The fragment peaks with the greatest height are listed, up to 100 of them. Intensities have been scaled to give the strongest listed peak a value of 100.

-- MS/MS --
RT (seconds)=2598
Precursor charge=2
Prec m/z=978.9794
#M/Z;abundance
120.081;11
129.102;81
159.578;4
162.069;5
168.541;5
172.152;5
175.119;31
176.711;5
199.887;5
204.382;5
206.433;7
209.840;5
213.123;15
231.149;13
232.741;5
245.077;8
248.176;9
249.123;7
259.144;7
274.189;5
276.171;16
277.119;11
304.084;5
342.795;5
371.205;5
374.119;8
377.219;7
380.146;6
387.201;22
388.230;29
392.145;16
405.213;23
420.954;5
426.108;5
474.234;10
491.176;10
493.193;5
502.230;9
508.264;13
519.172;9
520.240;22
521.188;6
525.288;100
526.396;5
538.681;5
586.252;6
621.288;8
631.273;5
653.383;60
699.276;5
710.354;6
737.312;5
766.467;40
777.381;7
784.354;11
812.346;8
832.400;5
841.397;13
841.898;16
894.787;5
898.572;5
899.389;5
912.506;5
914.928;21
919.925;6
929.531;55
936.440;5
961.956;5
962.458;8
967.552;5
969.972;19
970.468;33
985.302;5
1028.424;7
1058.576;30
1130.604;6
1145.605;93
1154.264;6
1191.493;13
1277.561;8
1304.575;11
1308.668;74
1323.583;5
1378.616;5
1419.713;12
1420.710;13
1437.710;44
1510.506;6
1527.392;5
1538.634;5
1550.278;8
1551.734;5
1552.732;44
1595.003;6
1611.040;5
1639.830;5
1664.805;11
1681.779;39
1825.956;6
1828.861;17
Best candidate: KFEDEYSEYLKHNVR, probability 0.99
Modified residues: none
Chemical formula: C88H129N23O28
From protein: Peptidyl-prolyl cis-trans isomerase-like 3 (PPIL3, Q9H2H8)
Taxon: Homo sapiens
Residues whose order the peaks leave open: none
Identified fragments: 120.081: immonium F, 175.119: y1, 245.077: internal ED, 248.176: a2, 249.123: internal FE-CO, 259.144: b2-NH3, 274.189: y2, 276.171: b2, 277.119: internal FE, 371.205: y3-NH3, 374.119: internal EDE, 377.219: a3, 380.146: internal EYS, 387.201: b3-H2O, 388.230: y3, 392.145: internal FED, 405.213: b3, 502.230: b4-H2O, 508.264: y4-NH3, 520.240: b4, 521.188: internal FEDE, 525.288: y4, 631.273: b5-H2O, 653.383: y5, 710.354: y11-H2O²⁺, 766.467: y6, 784.354: a6, 812.346: b6, 841.397: y13²⁺, 841.898: y13²⁺ M+1, 912.506: y7-NH3, 914.928: y14²⁺, 929.531: y7, 969.972: parent-H2O²⁺, 970.468: parent-NH3²⁺, 1028.424: b8, 1058.576: y8, 1145.605: y9, 1191.493: b9, 1304.575: b10, 1308.668: y10, 1419.713: y11-H2O, 1420.710: y11-H2O M+1, 1437.710: y11, 1552.732: y12, 1681.779: y13, 1828.861: y14

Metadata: The sample is from Homo sapiens. The sample: clinical group: histologically normal; time: fetal; material: ovary; extract: basic reversed-phase peptide fractionation; method: basic reversed-phase fractionation, LTQ Orbitrap Elite; fraction: 05. The digest was prepared with trypsin. Fragmentation method: HCD.